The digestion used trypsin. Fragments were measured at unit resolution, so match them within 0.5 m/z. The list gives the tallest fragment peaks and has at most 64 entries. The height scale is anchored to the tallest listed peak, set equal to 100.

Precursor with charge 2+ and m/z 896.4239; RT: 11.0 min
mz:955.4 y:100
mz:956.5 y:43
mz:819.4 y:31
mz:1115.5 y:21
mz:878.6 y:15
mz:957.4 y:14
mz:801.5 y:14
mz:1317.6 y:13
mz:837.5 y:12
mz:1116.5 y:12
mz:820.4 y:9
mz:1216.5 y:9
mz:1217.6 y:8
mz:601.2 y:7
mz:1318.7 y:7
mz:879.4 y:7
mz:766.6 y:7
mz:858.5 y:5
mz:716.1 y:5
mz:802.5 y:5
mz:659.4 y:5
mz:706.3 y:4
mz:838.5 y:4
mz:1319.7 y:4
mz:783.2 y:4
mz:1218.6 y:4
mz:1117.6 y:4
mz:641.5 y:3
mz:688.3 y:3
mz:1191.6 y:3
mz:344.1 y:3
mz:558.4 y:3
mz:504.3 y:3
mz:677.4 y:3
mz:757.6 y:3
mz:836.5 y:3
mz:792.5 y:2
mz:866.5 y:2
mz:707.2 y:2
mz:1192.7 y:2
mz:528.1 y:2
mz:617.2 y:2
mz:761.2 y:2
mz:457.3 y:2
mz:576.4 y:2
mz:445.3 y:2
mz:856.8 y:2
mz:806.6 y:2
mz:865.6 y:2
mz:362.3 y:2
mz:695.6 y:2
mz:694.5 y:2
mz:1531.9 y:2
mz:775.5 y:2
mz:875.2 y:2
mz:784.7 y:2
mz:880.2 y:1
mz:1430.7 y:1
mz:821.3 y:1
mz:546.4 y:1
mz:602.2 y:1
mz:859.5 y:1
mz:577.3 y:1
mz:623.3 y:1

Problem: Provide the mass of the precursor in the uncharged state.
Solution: (m/z − 1.00728) × 2 = 1790.833 Da.

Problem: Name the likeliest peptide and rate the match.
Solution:
* FITITTC(cam)PPC(cam)PEAER [99%]

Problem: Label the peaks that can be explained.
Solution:
344.1  b3-H2O
457.3  b4-H2O
504.3  y4
576.4  b5
601.2  y5
602.2  y5+i
677.4  b6
716.1  y12(2+)
761.2  y6
766.6  y13(2+)
819.4  b7-H2O
820.4  b7-H2O+i
837.5  b7
838.5  b7+i
858.5  y7
859.5  y7+i
955.4  y8
956.5  y8+i
1115.5  y9
1116.5  y9+i
1191.6  b10
1192.7  b10+i
1216.5  y10
1217.6  y10+i
1317.6  y11
1318.7  y11+i